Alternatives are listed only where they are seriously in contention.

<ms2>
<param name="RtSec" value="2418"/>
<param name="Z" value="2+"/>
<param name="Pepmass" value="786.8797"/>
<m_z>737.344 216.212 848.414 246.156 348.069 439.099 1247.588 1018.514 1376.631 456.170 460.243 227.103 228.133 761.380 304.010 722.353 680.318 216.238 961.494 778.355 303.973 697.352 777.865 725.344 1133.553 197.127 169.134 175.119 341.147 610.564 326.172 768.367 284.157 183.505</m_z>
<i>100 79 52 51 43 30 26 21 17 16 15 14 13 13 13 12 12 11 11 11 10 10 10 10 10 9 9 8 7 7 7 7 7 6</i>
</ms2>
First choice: VPEGGDGISATEVDAR
Estimated confidence: very strong
Molecular formula: C64H105N19O27
Bond coverage: 10 of 15
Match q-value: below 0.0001
Source protein: Microtubule actin crosslinking factor 1 (MACF1, A0AAA9T0L5)
Taxon: Bos taurus
Precursor neutral mass: 1571.745 Da
Labelled peaks:
| m/z | ion |
|---|---|
| 169.134 | a2 |
| 175.119 | y1 |
| 197.127 | b2 |
| 227.103 | PE internal |
| 246.156 | y2 |
| 326.172 | b3 |
| 341.147 | PEGG internal |
| 456.170 | PEGGD internal |
| 697.352 | a8 |
| 725.344 | b8 |
| 737.344 | y15^2 |
| 761.380 | y7 |
| 777.865 | precursor-H2O^2 |
| 778.355 | precursor-NH3^2 |
| 848.414 | y8 |
| 961.494 | y9 |
| 1018.514 | y10 |
| 1133.553 | y11 |
| 1247.588 | y13 |
| 1376.631 | y14 |

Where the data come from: Organism: Bos taurus. The sample: material: hypothalamic arcuate nucleus. Protease: trypsin. Recorded with HCD fragmentation (instrument: Q Exactive HF).